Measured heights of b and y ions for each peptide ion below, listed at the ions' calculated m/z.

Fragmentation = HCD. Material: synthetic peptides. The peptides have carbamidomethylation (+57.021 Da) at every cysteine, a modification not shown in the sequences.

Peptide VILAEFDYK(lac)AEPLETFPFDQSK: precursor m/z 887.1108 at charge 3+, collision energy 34
147.11:27 [y_1]; 181.61:23 [y_3^2+]; 213.16:43 [b_2]; 234.14:7 [y_2]; 326.24:12 [b_3]; 361.18:7 [y_6^2+]; 362.20:11 [y_3]; 397.28:8 [b_4];
477.23:9 [y_4]; 526.32:7 [b_5]; 624.30:9 [y_5]; 654.83:5 [y_11^2+]; 673.39:4 [b_6]; 721.35:100 [y_6]; 788.42:4 [b_7]; 868.42:23 [y_7];
951.48:9 [b_8]; 969.47:21 [y_8]; 1098.51:23 [y_9]; 1151.60:5 [b_9]; 1211.59:6 [y_10]; 1308.65:27 [y_11]

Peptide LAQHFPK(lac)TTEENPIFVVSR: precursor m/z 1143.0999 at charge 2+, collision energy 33
175.12:13 [y_1]; 313.19:10 [b_3]; 450.25:24 [b_4]; 597.31:36 [b_5]; 607.36:6 [y_5]; 783.38:6 [b_13^2+]; 817.49:17 [y_7]; 844.95:8 [y_14^2+];
931.54:11 [y_8]; 987.01:9 [y_16^2+]; 1060.58:8 [y_9]; 1189.62:7 [y_10]; 1290.67:14 [y_11]; 1391.72:17 [y_12]; 1591.83:9 [y_13]; 1688.89:100 [y_14];
1835.95:18 [y_15]

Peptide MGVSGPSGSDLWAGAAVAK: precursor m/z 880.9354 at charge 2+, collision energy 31
147.11:66 [y_1]; 189.07:95 [b_2]; 218.15:56 [y_2]; 288.14:64 [b_3]; 317.22:48 [y_3]; 375.17:14 [b_4]; 388.26:25 [y_4]; 432.19:20 [b_5];
459.29:13 [y_5]; 516.31:73 [y_6]; 529.24:38 [b_6]; 587.35:96 [y_7]; 616.28:4 [b_7]; 616.82:13 [y_13^2+]; 665.34:100 [y_14^2+]; 693.85:16 [y_15^2+];
737.37:27 [y_16^2+]; 773.43:69 [y_8]; 786.90:10 [y_17^2+]; 875.36:2 [b_10]; 886.51:36 [y_9]; 1001.54:15 [y_10]; 1088.57:28 [y_11]; 1145.59:57 [y_12];
1232.63:51 [y_13]; 1245.56:11 [b_13]; 1302.58:8 [b_14]; 1329.68:71 [y_14]; 1386.70:60 [y_15]; 1444.65:1 [b_16]; 1473.73:52 [y_16]; 1543.72:2 [b_17];
1629.82:4 [y_18]